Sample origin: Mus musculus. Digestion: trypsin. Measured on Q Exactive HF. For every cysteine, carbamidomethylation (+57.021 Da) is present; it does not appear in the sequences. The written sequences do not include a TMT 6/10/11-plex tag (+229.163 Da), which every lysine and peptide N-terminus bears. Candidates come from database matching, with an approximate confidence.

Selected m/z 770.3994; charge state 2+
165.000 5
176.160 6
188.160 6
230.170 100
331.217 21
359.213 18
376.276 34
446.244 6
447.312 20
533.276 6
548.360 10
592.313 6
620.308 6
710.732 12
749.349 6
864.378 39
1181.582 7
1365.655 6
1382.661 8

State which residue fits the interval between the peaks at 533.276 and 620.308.
A gap of 87.032 fits serine (S), residue mass 87.032.

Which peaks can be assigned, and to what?
y1 = 376.276, y2 = 447.312, y3 = 548.360, y9 = 1181.582, b1 = 359.213, b2 = 446.244, b3 = 533.276, b4 = 620.308, b5 = 749.349, b6 = 864.378, a1 = 331.217, a4 = 592.313, intact tag = 230.170

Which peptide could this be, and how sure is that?
ESSSEDQTAK [very strong, 99%]